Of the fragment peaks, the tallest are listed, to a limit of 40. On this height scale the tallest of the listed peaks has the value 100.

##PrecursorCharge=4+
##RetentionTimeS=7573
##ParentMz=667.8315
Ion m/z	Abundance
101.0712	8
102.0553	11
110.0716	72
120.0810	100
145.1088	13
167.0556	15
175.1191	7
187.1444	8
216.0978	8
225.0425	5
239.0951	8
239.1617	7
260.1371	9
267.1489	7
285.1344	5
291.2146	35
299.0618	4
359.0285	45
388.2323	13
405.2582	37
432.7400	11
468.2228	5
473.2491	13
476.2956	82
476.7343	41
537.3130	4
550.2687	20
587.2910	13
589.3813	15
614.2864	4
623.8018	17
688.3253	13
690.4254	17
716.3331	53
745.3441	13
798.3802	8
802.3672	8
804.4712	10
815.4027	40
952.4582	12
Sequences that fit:
- (itraq4)-N(deam)VNNEVHFFENNNFNTIANK(itraq4), probability 85%
- (itraq4)-NVN(deam)NEVHFFENNNFNTIANK(itraq4), probability 15%
Mods: an iTRAQ 4-plex tag on the N-terminus, deamidation on N1 and an iTRAQ 4-plex tag on K20
Molecular formula: C112[13C]6H174N32[15N]2O37
From protein: Eukaryotic translation initiation factor 2A (Eif2a, Q8BJW6)
Location: 145-164
Organism: Mus musculus
Precursor neutral mass: 2667.297 Da
Ions assigned for the first candidate: imm E (102.0553) | imm H (110.0716) | imm F (120.0810) | tag ion (145.1088) | NT internal (216.0978) | b1 (260.1371) | HF internal (285.1344) | y1 (291.2146) | y2-NH3 (388.2323) | y2 (405.2582) | b7-NH3²⁺ (468.2228) | b3 (473.2491) | y3 (476.2956) | b7²⁺ (476.7343) | b8²⁺ (550.2687) | b4 (587.2910) | y4 (589.3813) | b9²⁺ (623.8018) | b10²⁺ (688.3253) | y5 (690.4254) | b5 (716.3331) | b11²⁺ (745.3441) | b6-NH3 (798.3802) | b12²⁺ (802.3672) | y6 (804.4712) | b6 (815.4027) | b7 (952.4582)

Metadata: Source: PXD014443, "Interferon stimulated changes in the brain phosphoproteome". Material from Mus musculus was analysed. Protein digestion was performed with trypsin. Instrument = Q Exactive.